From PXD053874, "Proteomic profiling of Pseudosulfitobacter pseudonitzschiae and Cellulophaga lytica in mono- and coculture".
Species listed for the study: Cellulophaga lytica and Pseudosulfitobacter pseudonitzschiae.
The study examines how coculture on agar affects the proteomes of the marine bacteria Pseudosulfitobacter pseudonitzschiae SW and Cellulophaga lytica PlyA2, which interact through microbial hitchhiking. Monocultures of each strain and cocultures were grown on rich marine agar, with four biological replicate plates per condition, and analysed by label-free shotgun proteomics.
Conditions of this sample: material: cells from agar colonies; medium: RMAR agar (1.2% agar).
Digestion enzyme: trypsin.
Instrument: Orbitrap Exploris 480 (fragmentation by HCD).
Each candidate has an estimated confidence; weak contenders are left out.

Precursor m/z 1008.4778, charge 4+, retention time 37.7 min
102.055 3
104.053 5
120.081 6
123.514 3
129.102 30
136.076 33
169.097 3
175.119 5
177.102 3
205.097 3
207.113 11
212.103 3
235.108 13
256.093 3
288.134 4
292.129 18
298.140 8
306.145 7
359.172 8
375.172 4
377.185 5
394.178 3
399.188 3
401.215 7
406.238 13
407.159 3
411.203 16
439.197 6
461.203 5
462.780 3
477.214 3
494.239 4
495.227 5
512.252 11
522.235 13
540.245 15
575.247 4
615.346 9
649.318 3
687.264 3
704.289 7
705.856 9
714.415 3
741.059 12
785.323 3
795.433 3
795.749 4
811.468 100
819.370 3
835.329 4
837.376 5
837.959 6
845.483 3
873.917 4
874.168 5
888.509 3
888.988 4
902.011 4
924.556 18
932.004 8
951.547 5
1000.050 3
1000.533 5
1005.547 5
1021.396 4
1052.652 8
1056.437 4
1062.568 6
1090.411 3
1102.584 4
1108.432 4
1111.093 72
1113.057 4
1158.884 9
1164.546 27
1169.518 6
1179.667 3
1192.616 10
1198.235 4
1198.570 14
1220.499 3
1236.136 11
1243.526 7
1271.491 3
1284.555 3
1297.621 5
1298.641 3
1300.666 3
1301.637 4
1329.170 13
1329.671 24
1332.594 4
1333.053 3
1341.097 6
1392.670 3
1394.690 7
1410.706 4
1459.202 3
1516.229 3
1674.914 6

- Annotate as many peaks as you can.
  175.119 -> y1 +R, 401.215 -> y3 +PE, 615.346 -> y5 +TL, 714.415 -> y6 +V, 811.468 -> y7 +P, 406.238 -> y7^2, 924.556 -> y8 +I, 462.780 -> y8^2, 1052.652 -> y9 +K, 932.004 -> y17^2, 1005.547 -> y18^2 +F, 1062.568 -> y19^2 +N, 1111.093 -> y20^2 +P, 741.059 -> y20^3, 1192.616 -> y21^2 +Y, 1236.136 -> y22^2 +S, 1300.666 -> y23^2 +E, 1329.170 -> y24^2 +G, 1394.690 -> y25^2 +M, 1459.202 -> y26^2 +E, 1516.229 -> y27^2 +N, 1164.546 -> y31^3, 1198.235 -> y32^3 +T, 235.108 -> b2 +YA, 292.129 -> b3 +G, 439.197 -> b4 +F, 540.245 -> b5 +T, 837.376 -> b8 +PAE, 1243.526 -> b11 +YNE, 522.235 -> b5-H2O, 819.370 -> b8-H2O, 207.113 -> a2, 411.203 -> a4, 512.252 -> a5, 169.097 -> PA internal, 177.102 -> GF-CO internal, 205.097 -> GF internal, 212.103 -> PN internal, 288.134 -> GFT-H2O internal, 298.140 -> PAE internal, 306.145 -> GFT internal, 359.172 -> PNF internal, 377.185 -> AGFT internal, 399.188 -> TPAE internal, 407.159 -> EYN internal, 461.203 -> PAEY internal, 575.247 -> PAEYN internal, 704.289 -> PAEYNE internal, 102.055 -> imm(E), 104.053 -> imm(M), 120.081 -> imm(F), 136.076 -> imm(Y), 1198.570 -> y32^3+i, 1329.671 -> y24^2+i

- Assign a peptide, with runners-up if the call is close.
  YAGFTPAEYNEMGESYPNFSSHDEAALKIPVTLPER
Estimated confidence: very high

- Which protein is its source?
  DUF5017 domain-containing protein (Celly_1083, F0REV7, Cellulophaga lytica), residues 185 to 220.

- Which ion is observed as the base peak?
  That's y7 at m/z 811.468, in other words the last 7 residues (PVTLPER), charge 1+.